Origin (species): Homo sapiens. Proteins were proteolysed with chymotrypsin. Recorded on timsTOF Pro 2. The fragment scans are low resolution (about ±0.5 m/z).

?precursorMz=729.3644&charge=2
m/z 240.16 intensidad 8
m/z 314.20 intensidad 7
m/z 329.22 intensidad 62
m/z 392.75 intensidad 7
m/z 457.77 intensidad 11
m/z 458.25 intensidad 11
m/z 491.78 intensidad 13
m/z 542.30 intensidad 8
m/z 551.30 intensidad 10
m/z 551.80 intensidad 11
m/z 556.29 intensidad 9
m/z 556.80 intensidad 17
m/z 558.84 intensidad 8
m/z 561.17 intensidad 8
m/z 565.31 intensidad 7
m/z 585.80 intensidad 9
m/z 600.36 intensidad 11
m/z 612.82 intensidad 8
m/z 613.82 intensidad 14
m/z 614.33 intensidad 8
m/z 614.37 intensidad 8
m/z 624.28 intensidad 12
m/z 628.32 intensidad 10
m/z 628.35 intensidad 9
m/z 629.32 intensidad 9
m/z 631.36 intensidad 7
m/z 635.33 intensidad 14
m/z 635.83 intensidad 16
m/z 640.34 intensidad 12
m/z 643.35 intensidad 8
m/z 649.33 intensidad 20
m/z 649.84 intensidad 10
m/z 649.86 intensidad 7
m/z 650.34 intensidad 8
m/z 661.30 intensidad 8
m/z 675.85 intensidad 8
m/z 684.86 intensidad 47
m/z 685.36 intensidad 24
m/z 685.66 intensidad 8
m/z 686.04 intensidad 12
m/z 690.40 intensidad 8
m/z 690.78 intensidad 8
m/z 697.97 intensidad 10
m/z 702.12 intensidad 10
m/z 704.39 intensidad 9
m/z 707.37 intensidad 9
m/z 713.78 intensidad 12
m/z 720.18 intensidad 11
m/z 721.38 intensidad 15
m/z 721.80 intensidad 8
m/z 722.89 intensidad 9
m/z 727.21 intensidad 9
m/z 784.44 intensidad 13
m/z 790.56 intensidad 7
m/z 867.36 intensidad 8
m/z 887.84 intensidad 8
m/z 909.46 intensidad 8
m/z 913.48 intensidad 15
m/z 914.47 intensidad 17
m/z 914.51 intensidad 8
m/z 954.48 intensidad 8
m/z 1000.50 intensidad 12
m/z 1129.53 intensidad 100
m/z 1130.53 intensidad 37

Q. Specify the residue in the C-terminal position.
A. Alanine, A.

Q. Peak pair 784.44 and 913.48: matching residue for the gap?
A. gap=129.04; residue=glutamate (E); residue mass=129.04

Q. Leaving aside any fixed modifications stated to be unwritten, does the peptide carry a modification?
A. No, none to report.

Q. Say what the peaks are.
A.
ion	m/z
y4	329.22
y5 +E	458.25
b6	628.32
b8 +VG	784.44
b8++	392.75
b9 +E	913.48
b10 +S	1000.50
b11 +E	1129.53
b11++	565.31
b12++ +P	613.82
b13++ +A	649.33
b14++ +A	684.86
a6	600.36
b11 iso1	1130.53

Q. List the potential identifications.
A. RALESAVGESEPAAA
Confidence: 0.99

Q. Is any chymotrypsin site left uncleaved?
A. Missed cleavage count: 1; located after L3.

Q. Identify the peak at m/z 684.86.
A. The ion at m/z 684.86 is b14++, corresponding to the first 14 residues (RALESAVGESEPAA), charge 2+.